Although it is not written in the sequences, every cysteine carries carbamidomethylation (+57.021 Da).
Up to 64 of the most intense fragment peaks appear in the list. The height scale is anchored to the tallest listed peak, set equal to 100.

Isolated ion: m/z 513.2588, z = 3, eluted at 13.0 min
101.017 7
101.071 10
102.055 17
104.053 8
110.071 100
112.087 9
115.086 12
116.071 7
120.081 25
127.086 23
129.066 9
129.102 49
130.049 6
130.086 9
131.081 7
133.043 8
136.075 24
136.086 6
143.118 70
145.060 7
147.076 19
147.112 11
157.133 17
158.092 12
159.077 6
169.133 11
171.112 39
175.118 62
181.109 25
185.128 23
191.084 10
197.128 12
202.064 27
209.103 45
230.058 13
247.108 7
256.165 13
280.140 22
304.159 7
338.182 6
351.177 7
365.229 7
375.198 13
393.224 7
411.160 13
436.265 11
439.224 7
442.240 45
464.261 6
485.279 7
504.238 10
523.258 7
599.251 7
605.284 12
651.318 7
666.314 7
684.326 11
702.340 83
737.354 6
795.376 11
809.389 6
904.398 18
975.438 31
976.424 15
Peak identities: 102.06 immonium E, 110.07 immonium H, 112.09 immonium R-NH3, 131.08 internal-AS-CO, 143.12 a2, 157.13 internal-AL-CO, 158.09 y1-NH3, 159.08 internal-AS, 171.11 b2, 175.12 y1, 181.11 internal-AH-CO, 185.13 internal-AL, 209.10 internal-AH, 256.17 internal-ALA, 280.14 internal-AAH, 304.16 y2, 351.18 internal-AAHA, 375.20 y3, 393.22 internal-LAAH, 411.16 internal-HASD, 504.24 y4, 605.28 y5, 684.33 y13²⁺, 702.34 y6, 904.40 y8, 975.44 y9
Candidate peptides:
* VALAAHASDPTEAER: 0.99
Precursor mass error: +0.9 ppm
Bond coverage: 9 of 14
Residues whose order the peaks leave open: V1-A2, L3-H6, S8-D9

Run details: Proteins were digested with trypsin. Data acquired on Q Exactive.